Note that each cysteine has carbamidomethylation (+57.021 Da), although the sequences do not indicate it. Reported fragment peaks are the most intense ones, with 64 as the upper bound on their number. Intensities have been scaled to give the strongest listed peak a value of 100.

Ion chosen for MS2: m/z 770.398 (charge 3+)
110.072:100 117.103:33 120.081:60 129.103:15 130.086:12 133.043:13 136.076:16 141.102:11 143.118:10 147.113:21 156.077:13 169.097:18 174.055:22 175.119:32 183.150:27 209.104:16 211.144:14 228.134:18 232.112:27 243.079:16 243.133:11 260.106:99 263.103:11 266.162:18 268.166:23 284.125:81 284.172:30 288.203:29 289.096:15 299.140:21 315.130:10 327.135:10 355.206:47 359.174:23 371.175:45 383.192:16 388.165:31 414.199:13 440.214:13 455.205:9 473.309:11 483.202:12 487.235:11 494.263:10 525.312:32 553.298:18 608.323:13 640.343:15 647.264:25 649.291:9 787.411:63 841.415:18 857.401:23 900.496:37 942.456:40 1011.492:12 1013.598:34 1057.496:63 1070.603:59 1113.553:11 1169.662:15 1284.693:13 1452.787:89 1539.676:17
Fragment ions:
147.113,y1+
284.172,y2+
355.206,y3+
525.312,y5+
640.343,y6+
787.411,y7+
900.496,y8+
1070.603,y10+
1169.662,y11+
1284.693,y12+
1452.787,y14+
260.106,b2+
359.174,b3+
487.235,b4+
647.264,b5+
857.401,b7+
129.103,y1-H2O+
130.086,y1-NH3+
266.162,y2-H2O+
232.112,a2+
141.102,int. PA-CO
169.097,int. PA
183.150,int. PL-CO
209.104,int. AH
211.144,int. PL
228.134,int. VQ
263.103,int. FD
284.125,int. PAD
289.096,int. QC
371.175,int. CPL
383.192,int. PADV
388.165,int. CVQ
440.214,int. PADVG
494.263,int. PLPAD
553.298,int. PADVGL
110.072,Imm-H
120.081,Imm-F
133.043,Imm-C(cam)
Assignment: VCVQCPLPADVGLIFDAVAHK (prob. 99%)
Modifications: only the fixed ones | Monoisotopic mass: 2308.1708 Da | Backbone bonds with an ion: 15 of 20 | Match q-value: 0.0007 | Neutral mass: 2308.172 Da | Residues whose order the peaks leave open: V1-C2, P6-L7, P8-A9, G12-L13, A17-V18

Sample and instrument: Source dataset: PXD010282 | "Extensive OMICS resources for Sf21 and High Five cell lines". The study's record names Spodoptera frugiperda and Trichoplusia ni. Sample conditions: strain: Sf21; material: cells; extract: tryptic peptides, high pH reversed-phase prefractionated; method: MaxQuant Andromeda peak list, HCD FTMS. Digest: trypsin. Charge deconvolution was applied to those fragments whose charge was readable.